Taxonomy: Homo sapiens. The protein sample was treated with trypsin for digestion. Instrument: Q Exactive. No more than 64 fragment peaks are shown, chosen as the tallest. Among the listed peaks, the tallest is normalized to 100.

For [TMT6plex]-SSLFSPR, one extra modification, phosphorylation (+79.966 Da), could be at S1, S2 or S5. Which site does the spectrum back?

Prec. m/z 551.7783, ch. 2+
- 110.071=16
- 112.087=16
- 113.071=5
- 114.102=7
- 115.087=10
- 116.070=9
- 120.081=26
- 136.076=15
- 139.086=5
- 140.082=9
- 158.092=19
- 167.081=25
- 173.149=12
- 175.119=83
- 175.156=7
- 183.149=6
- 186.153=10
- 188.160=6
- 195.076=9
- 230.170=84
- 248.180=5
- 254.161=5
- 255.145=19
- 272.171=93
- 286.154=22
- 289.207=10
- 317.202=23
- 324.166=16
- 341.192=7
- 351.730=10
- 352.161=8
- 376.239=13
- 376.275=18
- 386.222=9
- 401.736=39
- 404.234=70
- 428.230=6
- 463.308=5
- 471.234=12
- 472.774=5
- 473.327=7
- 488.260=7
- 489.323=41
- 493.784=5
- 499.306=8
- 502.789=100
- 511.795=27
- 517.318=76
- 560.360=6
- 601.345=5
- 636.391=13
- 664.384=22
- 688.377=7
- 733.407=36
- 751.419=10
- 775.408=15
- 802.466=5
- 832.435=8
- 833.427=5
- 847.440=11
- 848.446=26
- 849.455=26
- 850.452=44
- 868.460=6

The answer is S5, corresponding to [TMT6plex]-SSLFS[Phospho]PR. On the basis of b(2) at 404.234, b(3) at 517.318 and b(4) at 664.384, the site that fits is S5, not S2. Supporting ion data: b(1) at 317.202, b(2) at 404.234 and b(3) at 517.318. Fit: S5, not S1.

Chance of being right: 0.99
Assigned peaks: 502.79: parent-H3PO4^2, 272.17: y(2), 230.17: whole tag, 175.12: y(1), 517.32: b(3), 404.23: b(2), 489.32: a(3), 733.41: b(5)-H3PO4, 120.08: immonium F, 317.20: b(1), 664.38: b(4), 255.15: y(2)-NH3, 158.09: y(1)-NH3, 112.09: immonium R-NH3, 376.24: a(2), 636.39: a(4), 289.21: a(1), 386.22: b(2)-H2O, 499.31: b(3)-H2O, 341.19: y(3)-H3PO4, 688.38: y(6)-H3PO4, 488.26: y(4)-H3PO4, 254.16: y(2)-H2O, 601.35: y(5)-H3PO4